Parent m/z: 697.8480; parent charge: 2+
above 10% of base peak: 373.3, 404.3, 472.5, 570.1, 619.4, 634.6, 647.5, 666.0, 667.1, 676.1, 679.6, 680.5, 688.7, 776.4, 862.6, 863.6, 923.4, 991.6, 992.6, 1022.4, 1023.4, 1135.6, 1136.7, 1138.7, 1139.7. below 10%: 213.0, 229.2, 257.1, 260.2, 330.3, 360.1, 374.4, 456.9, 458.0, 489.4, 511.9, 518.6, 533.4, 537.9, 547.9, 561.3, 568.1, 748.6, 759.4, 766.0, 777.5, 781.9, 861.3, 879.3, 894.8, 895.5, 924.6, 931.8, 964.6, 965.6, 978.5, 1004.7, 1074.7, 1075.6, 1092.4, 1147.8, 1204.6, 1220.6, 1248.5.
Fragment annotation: {"260.2": "y2 +IK", "373.3": "y3 +L", "472.5": "y4 +V", "619.4": "y5 +F", "748.6": "y6 +E", "862.6": "y7 +N", "991.6": "y8 +E", "1138.7": "y9 +M(+15.99)", "570.1": "y9++", "634.6": "y10++ +E", "257.1": "b2 +(+26.02)-TE", "404.3": "b3 +M(+15.99)", "533.4": "b4 +E", "776.4": "b6 +NE", "923.4": "b7 +F", "1022.4": "b8 +V", "1135.6": "b9 +L", "1248.5": "b10 +I", "759.4": "b6-NH3", "229.2": "a2", "688.7": "precursor-H2O++", "374.4": "y3 M+1", "777.5": "b6 M+1", "863.6": "y7 M+1", "924.6": "b7 M+1", "992.6": "y8 M+1", "1023.4": "b8 M+1", "1136.7": "b9 M+1", "1139.7": "y9 M+1"}
Assignment: (+26.02)-TEM(+15.99)ENEFVLIK
Probability correct: 85%
Precursor mass error: +1.1 ppm | Explained intensity: 53% | Backbone bonds with an ion: 10 of 10 | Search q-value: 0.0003 | Taxon: Homo sapiens | Stretches of unproven order: none

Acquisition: The sample material stems from Homo sapiens. Recorded for this sample: strain: MCF-7; material: cells; extract: immunoprecipitate, in-gel trypsin digest. Enzyme: trypsin. Fragment tolerance: 0.5 m/z.